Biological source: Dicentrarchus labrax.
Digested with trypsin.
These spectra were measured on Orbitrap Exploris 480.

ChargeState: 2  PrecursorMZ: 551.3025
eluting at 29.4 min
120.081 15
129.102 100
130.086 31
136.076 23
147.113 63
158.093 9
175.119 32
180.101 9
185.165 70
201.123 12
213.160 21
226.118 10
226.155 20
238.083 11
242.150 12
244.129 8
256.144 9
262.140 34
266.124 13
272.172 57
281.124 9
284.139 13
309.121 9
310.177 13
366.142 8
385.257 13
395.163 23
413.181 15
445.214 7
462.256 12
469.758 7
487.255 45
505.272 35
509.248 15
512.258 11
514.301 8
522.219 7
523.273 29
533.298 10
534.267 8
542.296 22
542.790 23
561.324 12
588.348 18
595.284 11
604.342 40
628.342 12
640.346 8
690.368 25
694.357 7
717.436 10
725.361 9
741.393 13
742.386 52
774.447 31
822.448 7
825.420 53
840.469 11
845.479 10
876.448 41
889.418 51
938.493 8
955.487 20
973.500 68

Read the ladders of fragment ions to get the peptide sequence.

At charge 2+, a precursor m/z of 551.3025 gives a neutral mass of 1100.590 Da.

y ions, from the C-terminus, starting at water plus a proton (19.018):
y1 147.113: +128.095 = K
y2 262.140: +115.027 = D
y4 462.256: +200.116 = possibly L/I + S, or T + V (order not shown)
y5 561.324: +99.068 = V
y6 690.368: +129.044 = E
y7 876.448: +186.080 = W
y8 973.500: +97.052 = P
The gap from the last y ion to the whole peptide (MH+) is 128.10, which corresponds to K

b series, read from the N-terminus, beginning at a proton (1.007):
b2 226.155: +225.148 = possibly K + P (order not shown)
b? 640.346: +414.191 = a stretch of undetermined residues
b? 741.393: +101.047 = T
b? 840.469: +99.076 = V
b? 955.487: +115.018 = D
Whole peptide (MH+, less water) minus the last b ion: 128.10 = K

Matched to KPWEVTVDK, 1100.587 Da calc.

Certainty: firm
Assignments: 129.102 = y1-H2O; 130.086 = y1-NH3; 147.113 = y1; 226.155 = b2; 244.129 = y2-H2O; 262.140 = y2; 413.181 = PWE internal; 462.256 = y4; 487.255 = y8²⁺; 542.296 = precursor-H2O²⁺; 542.790 = precursor-NH3²⁺; 561.324 = y5; 640.346 = b5; 690.368 = y6; 741.393 = b6; 822.448 = b7-H2O; 840.469 = b7; 876.448 = y7; 955.487 = b8; 973.500 = y8